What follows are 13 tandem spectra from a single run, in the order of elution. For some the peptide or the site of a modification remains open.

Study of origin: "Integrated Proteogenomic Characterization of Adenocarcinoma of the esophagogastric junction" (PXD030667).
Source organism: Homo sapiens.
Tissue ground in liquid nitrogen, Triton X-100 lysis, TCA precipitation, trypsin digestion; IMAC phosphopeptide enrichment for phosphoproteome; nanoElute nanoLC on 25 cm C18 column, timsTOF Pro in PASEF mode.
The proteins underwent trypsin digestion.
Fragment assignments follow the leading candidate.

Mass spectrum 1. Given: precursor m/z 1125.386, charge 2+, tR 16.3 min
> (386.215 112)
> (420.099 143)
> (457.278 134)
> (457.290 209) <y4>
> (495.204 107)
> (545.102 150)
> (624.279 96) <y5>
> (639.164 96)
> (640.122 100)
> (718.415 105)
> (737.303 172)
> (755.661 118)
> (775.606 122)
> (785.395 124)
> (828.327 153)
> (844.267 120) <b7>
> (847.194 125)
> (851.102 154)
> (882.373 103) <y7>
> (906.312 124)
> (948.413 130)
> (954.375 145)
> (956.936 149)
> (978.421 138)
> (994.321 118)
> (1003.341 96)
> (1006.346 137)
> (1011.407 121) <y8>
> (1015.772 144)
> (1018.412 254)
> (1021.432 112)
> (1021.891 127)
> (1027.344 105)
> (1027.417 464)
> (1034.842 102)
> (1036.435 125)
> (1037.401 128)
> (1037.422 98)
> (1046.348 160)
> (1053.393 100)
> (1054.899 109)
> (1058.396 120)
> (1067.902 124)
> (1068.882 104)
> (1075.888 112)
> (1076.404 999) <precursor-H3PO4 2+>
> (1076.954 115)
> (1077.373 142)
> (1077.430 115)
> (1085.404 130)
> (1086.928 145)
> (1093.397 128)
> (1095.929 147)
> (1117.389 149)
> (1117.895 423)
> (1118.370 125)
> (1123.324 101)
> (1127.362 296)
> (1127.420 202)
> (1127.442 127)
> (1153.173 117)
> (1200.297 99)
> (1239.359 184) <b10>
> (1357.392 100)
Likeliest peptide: S[Phospho]RSTC[Carbamidomethyl]GDS[Phospho]EVEEES[Phospho]PGKR
Match probability: 20%
Alternatives: SRS[Phospho]TC[Carbamidomethyl]GDS[Phospho]EVEEES[Phospho]PGKR [10%]
The doubt is over which residue is modified.
Measured neutral mass: 2248.757 Da

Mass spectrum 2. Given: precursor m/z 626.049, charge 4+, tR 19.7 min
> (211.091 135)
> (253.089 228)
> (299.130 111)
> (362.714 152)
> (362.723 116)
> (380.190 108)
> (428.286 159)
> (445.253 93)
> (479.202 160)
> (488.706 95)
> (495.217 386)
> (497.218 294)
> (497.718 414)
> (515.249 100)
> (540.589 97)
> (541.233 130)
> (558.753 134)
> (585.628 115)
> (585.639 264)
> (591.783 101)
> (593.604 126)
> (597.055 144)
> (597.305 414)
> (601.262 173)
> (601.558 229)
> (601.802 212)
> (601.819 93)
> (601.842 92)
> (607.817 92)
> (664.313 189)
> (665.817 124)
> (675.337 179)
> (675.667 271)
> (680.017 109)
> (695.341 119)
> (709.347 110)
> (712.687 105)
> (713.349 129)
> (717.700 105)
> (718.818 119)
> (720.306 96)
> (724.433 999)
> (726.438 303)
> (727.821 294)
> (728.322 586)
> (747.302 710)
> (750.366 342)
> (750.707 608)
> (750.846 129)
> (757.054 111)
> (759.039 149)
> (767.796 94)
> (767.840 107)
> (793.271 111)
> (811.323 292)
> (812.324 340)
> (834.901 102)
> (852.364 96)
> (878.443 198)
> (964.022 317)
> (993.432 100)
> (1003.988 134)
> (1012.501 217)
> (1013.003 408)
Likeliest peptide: none found
Measured neutral mass: 2500.167 Da

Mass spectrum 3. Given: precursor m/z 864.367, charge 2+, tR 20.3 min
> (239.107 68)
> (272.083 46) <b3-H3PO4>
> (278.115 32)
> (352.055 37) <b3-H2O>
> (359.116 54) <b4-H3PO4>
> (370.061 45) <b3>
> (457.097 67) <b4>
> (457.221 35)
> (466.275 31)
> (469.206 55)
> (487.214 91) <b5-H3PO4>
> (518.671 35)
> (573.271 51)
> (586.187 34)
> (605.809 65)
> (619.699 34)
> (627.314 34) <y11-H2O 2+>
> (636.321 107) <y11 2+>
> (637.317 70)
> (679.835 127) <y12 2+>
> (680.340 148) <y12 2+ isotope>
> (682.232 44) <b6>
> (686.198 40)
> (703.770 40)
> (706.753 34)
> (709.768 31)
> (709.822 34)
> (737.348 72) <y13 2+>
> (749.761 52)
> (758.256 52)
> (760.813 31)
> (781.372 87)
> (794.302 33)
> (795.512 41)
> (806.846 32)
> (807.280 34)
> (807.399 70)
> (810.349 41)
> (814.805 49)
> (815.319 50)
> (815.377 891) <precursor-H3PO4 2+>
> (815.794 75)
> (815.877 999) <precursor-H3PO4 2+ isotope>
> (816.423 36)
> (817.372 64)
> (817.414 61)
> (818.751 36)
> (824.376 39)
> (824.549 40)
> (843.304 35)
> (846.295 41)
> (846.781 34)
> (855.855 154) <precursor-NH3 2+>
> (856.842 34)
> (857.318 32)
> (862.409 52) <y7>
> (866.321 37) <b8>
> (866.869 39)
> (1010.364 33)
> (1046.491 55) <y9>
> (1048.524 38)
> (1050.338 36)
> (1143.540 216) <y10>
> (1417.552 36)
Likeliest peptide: S[Phospho]SDSKPPSC[Carbamidomethyl]SERPLT
Match probability: 45%
Alternatives: SS[Phospho]DSKPPSC[Carbamidomethyl]SERPLT [35%]
The doubt is over which residue is modified.
Protein's organism: Homo sapiens
Measured neutral mass: 1726.719 Da

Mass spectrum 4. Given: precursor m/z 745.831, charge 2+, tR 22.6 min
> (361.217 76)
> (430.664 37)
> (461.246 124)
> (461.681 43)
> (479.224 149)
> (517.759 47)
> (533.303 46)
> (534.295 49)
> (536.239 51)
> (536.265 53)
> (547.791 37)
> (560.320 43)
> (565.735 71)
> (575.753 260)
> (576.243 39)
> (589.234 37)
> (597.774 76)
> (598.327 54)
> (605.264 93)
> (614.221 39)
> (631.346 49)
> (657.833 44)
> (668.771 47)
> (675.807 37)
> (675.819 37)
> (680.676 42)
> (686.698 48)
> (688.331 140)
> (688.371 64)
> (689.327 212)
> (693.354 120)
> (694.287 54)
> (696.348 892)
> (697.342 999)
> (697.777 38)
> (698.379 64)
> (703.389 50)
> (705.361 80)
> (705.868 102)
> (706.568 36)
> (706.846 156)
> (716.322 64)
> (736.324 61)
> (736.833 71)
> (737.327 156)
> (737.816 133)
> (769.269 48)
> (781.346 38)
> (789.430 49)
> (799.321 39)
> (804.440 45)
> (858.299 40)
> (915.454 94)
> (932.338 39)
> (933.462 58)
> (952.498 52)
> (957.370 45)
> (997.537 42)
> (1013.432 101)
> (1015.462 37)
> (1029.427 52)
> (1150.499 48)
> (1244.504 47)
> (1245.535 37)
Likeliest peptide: no peptide assigned
Measured neutral mass: 1489.647 Da

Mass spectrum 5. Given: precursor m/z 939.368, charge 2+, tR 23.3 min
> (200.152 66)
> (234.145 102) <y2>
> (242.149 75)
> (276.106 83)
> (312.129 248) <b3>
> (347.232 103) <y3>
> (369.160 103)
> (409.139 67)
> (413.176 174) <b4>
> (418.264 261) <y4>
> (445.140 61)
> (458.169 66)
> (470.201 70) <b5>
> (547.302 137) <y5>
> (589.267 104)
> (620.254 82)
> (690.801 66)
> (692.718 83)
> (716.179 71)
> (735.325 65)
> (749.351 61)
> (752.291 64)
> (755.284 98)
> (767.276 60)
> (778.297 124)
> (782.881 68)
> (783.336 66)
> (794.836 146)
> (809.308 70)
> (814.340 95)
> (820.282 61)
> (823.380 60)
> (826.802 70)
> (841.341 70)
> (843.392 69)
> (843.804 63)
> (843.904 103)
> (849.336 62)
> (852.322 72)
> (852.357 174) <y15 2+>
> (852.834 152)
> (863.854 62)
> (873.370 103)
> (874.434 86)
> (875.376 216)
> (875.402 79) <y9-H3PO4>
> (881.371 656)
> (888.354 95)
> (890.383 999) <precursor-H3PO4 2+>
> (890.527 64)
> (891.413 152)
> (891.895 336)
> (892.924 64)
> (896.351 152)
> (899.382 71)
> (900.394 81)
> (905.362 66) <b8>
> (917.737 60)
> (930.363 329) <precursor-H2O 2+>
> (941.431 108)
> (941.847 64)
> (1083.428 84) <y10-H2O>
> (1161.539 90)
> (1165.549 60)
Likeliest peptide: SSHTGFC[Carbamidomethyl]QSS[Phospho]GDEALSK
Match probability: 50%
Alternatives: SSHTGFC[Carbamidomethyl]QS[Phospho]SGDEALSK [45%]
The doubt is over which residue is modified.
Protein's organism: Homo sapiens
Measured neutral mass: 1876.721 Da

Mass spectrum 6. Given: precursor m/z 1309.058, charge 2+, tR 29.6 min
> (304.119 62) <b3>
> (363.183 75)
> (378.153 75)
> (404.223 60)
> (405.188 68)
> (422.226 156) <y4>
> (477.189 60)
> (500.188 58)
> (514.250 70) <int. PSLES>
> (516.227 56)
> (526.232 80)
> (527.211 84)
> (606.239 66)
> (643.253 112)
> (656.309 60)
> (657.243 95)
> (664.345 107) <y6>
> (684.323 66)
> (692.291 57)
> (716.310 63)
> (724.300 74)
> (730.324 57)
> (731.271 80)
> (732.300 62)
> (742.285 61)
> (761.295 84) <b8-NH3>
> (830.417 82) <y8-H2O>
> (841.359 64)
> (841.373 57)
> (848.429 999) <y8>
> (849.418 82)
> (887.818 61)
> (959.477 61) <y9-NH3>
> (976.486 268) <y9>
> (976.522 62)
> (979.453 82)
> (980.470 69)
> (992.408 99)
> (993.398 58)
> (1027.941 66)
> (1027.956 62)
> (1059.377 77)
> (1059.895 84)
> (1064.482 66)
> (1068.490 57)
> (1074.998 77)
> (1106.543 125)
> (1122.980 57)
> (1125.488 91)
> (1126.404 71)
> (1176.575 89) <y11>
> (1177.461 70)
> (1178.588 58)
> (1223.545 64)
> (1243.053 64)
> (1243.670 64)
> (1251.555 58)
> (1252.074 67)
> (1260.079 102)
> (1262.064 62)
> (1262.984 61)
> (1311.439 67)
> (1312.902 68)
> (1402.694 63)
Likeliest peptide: DTSATSQSVNGS[Phospho]PQAEQPSLESTSK with an M+1 precursor
Match probability: 65%
Alternatives: DTSAT[Phospho]SQSVN[Deamidated]GSPQAEQPSLESTSK [10%]
Measured neutral mass: 2616.101 Da (M+1 peak)

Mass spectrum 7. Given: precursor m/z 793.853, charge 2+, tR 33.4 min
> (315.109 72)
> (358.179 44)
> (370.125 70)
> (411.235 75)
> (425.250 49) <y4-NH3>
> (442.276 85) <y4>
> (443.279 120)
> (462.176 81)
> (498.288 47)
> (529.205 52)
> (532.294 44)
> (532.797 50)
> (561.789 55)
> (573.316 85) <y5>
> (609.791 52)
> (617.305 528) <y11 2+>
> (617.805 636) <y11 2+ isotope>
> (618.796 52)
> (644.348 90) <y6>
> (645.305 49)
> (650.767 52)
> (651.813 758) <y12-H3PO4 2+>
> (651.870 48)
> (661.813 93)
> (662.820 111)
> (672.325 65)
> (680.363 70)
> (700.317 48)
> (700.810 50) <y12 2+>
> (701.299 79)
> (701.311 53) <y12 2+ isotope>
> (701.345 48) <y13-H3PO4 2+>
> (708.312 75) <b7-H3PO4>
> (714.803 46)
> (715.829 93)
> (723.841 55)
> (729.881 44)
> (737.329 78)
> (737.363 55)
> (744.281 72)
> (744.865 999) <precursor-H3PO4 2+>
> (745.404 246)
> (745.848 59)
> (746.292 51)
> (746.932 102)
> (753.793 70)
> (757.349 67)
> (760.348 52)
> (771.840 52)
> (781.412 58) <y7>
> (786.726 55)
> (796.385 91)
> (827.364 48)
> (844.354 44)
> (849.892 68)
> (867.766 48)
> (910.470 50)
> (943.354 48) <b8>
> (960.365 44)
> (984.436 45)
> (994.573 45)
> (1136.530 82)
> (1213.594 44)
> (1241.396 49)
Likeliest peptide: SVS[Phospho]PPEEHAMPIGR
Match probability: 99%
Modifications: phosphorylation on S3
Molecular formula: C64H104N19O24PS
Protein's organism: Homo sapiens
Measured neutral mass: 1585.691 Da
Order taken from the database: S1-V2, P4-E7, P11-R14

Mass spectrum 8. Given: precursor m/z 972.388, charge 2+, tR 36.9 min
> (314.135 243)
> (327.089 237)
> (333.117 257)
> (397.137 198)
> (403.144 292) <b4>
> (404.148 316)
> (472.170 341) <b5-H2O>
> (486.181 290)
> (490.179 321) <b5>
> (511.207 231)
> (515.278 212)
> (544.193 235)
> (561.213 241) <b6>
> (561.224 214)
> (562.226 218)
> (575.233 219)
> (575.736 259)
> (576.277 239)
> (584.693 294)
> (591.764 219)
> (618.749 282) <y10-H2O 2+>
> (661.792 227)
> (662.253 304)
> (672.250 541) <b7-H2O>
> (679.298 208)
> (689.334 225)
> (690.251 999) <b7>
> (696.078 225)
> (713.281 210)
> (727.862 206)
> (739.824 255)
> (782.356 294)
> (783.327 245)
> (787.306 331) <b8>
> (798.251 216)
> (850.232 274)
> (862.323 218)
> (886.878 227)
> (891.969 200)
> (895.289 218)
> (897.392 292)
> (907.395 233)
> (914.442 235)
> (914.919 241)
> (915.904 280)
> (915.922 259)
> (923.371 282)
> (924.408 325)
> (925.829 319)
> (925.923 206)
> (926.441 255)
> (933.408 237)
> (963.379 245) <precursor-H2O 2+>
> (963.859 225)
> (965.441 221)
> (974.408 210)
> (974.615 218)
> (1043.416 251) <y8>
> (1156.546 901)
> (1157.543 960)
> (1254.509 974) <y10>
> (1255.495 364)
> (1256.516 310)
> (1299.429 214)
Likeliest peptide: TGEDSAEPNSDS[Phospho]AEWIR
Match probability: 65%
Alternatives: TGEDSAEPNS[Phospho]DSAEWIR [10%]
The doubt is over which residue is modified.
Measured neutral mass: 1942.761 Da

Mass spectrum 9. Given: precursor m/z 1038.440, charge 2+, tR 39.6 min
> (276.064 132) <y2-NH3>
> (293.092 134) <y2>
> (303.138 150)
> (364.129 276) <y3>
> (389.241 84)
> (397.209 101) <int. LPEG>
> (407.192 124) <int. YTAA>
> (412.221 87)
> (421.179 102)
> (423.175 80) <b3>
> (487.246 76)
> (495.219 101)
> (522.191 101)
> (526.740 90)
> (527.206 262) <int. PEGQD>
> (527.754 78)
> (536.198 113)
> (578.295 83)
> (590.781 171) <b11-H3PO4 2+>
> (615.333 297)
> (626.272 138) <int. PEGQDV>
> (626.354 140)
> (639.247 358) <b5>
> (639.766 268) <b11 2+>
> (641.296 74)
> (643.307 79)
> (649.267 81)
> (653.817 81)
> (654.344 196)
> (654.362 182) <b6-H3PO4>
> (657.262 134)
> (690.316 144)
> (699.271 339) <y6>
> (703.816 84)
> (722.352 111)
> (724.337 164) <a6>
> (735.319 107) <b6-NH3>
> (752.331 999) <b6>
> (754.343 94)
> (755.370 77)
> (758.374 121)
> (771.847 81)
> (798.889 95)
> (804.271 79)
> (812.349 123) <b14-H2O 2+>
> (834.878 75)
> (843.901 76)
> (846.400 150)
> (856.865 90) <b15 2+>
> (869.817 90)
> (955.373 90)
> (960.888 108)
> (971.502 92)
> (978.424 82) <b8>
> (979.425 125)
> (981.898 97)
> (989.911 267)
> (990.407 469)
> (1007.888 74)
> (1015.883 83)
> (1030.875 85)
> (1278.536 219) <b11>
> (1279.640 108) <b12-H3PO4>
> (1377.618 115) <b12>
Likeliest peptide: RVS[Phospho]TDLPEGQDVYTAAC[Carbamidomethyl]N
Match probability: 80%
Alternatives: RVST[Phospho]DLPEGQDVYTAAC[Carbamidomethyl]N [10%]
The doubt is over which residue is modified.
Protein's organism: Homo sapiens
Measured neutral mass: 2074.865 Da

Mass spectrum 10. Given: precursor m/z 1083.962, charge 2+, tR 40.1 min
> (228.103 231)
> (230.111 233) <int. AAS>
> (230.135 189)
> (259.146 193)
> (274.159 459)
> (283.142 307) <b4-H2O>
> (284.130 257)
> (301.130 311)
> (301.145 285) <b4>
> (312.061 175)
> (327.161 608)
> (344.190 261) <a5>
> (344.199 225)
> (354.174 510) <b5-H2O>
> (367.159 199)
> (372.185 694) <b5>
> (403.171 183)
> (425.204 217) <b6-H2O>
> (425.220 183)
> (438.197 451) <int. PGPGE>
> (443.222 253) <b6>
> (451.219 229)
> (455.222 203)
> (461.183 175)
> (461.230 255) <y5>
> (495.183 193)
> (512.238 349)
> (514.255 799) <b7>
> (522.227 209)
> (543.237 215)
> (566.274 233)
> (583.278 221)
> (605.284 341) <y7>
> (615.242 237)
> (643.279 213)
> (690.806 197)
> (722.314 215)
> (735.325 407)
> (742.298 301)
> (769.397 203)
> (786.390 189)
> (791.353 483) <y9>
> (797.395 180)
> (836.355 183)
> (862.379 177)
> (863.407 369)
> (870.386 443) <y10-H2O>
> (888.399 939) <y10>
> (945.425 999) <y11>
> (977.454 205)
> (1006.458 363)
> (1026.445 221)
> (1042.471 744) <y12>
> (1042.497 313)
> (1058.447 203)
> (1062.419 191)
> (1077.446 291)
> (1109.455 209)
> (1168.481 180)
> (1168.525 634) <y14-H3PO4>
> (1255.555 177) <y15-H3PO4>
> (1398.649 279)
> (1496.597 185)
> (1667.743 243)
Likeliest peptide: AAASAAAASAASGS[Phospho]PGPGEGSAGGEK
Match probability: 80%
Alternatives: AAASAAAASAAS[Phospho]GSPGPGEGSAGGEK [5%]
The doubt is over which residue is modified.
Protein's organism: Homo sapiens
Measured neutral mass: 2165.909 Da

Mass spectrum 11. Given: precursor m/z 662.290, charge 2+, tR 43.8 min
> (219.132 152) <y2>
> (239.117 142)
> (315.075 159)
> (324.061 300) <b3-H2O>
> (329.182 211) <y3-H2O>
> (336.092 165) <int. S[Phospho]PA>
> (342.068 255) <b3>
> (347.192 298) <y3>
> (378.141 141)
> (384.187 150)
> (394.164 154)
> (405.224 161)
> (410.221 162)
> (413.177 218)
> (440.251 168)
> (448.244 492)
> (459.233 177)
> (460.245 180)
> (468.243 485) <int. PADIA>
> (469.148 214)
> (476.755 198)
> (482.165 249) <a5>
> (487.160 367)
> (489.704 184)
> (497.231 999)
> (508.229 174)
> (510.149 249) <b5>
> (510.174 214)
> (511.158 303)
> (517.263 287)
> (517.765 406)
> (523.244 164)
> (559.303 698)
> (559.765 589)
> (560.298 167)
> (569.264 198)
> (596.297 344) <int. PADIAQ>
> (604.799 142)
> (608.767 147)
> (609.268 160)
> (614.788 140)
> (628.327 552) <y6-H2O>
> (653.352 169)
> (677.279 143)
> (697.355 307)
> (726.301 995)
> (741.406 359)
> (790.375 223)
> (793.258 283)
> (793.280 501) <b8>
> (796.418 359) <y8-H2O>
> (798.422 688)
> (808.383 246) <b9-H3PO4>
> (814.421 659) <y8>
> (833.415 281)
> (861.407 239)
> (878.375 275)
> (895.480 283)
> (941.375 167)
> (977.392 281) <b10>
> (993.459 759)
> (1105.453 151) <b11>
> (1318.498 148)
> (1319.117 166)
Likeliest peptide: SSS[Phospho]PAPADIAQTV
Match probability: 75%
Alternatives: SS[Phospho]SPAPADIAQTV [15%]; S[Phospho]SSPAPADIAQTV [5%]
The doubt is over which residue is modified.
Protein's organism: Homo sapiens
Measured neutral mass: 1322.565 Da

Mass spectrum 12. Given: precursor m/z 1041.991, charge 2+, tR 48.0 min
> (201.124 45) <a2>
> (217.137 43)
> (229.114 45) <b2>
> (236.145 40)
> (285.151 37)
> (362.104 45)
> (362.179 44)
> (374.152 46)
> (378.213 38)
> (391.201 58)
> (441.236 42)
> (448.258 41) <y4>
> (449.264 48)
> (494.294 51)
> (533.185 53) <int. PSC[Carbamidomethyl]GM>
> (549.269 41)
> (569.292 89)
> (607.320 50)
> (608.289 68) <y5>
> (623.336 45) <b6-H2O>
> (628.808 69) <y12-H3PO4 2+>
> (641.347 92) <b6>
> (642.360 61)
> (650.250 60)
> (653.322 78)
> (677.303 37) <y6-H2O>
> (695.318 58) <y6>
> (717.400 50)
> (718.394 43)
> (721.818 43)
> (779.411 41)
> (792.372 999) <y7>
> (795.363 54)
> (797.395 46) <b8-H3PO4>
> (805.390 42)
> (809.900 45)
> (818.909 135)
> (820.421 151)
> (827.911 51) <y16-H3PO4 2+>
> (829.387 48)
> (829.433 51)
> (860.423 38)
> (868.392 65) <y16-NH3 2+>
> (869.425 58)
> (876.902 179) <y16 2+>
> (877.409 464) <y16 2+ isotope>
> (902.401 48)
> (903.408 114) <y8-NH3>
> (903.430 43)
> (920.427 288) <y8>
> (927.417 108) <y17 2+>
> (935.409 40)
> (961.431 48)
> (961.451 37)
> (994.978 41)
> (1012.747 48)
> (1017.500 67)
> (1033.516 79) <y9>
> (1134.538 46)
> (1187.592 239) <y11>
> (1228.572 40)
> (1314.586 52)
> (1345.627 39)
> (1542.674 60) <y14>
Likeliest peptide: EVTPLTSS[Phospho]PGIQPSC[Carbamidomethyl]GMIK with an M+1 precursor
Match probability: 95%
Modifications: phosphorylation on S8 and carbamidomethylation on C15
Molecular formula: C85H145N22O32PS2
Protein's organism: Homo sapiens
Measured neutral mass: 2081.967 Da (M+1 peak)
Order taken from the database: E1-V2, P4-L5, S7-S8, P9-G10, G16-K19

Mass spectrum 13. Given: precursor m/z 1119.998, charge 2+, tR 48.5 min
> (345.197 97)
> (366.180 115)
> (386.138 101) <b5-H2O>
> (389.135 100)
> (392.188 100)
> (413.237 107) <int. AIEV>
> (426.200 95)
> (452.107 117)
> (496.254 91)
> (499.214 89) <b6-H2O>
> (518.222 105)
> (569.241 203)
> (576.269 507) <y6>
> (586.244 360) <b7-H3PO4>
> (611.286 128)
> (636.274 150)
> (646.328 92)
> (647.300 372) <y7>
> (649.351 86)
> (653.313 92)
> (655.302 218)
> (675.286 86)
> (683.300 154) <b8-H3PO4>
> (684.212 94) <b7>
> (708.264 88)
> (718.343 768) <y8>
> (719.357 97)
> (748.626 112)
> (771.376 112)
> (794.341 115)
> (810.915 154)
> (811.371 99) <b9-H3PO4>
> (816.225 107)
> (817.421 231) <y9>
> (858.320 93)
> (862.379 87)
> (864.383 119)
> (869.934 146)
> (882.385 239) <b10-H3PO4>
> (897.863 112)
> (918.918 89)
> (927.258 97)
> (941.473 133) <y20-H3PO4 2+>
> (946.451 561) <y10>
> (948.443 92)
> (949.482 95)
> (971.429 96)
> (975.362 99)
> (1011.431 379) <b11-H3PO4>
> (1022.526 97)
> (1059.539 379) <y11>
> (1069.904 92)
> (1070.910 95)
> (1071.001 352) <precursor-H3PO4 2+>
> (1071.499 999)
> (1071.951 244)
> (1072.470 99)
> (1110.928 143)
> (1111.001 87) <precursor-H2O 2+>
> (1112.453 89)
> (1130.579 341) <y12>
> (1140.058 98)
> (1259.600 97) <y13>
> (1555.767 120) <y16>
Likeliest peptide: SGDGSLS[Phospho]PQAEAIEVAAGESAGR
Match probability: 60%
Alternatives: SGDGS[Phospho]LSPQAEAIEVAAGESAGR [20%]; S[Phospho]GDGSLSPQAEAIEVAAGESAGR [20%]
The doubt is over which residue is modified.
Protein's organism: Homo sapiens
Measured neutral mass: 2237.981 Da